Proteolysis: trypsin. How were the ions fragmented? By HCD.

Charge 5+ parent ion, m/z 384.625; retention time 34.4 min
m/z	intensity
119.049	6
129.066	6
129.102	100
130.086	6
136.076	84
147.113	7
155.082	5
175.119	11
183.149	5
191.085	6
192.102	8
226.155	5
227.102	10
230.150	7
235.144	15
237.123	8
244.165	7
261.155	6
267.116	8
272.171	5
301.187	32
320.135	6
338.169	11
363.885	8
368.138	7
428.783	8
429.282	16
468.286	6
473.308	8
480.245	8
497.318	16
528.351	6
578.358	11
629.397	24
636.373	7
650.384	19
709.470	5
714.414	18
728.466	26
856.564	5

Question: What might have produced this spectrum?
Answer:
- VYTKGAGSGELKVTVKGPK | high

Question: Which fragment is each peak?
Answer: 147.113 [y1+]; 244.165 [y2+]; 301.187 [y3+]; 429.282 [y4+]; 528.351 [y5+]; 629.397 [y6+]; 728.466 [y7+]; 856.564 [y8+]; 428.783 [y8++]; 578.358 [y11++]; 650.384 [y13++]; 714.414 [y15++]; 129.102 [y1-H2O+]; 130.086 [y1-NH3+]; 226.155 [y2-H2O+]; 235.144 [a2+]; 129.066 [int GA]; 155.082 [int GP]; 230.150 [int TK]; 136.076 [imm Y]

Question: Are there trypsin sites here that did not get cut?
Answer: Yes: after K4, K12 and K16 (3 in all).

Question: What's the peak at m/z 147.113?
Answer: The annotation at m/z 147.113 is y1+, which stands for the last residue (K), charge 1+.